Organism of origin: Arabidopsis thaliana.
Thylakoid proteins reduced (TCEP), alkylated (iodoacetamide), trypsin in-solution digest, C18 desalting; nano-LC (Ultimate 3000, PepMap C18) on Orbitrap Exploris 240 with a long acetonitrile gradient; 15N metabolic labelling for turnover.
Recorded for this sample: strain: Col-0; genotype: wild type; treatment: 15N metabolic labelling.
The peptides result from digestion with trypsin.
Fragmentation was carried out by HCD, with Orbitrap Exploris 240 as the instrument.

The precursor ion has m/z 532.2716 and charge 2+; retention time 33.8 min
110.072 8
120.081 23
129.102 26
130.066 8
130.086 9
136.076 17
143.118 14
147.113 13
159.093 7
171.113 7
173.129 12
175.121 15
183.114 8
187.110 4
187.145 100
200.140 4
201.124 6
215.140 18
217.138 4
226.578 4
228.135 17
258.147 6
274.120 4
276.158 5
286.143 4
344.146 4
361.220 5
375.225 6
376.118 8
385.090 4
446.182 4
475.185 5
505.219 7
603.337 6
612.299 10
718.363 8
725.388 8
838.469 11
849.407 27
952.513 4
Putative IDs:
- TLMDEVVEK (99%)
Modifications: none | Chemical formula: C45H78N10O17S | Calculated monoisotopic mass: 1062.5267 Da | Precursor mass error: +1.8 ppm | Backbone bonds with an ion: 6 of 8 | Precursor neutral mass: 1062.529 Da
Assigned peaks: y1-H2O+ 129.102, y1-NH3+ 130.086, y1+ 147.113, a2+ 187.145, b2+ 215.140, y2-H2O+ 258.147, y2+ 276.158, internal DEV 344.146, y3+ 375.225, internal MDE 376.118, internal MDEV 475.185, y5+ 603.337, y6+ 718.363, y7+ 849.407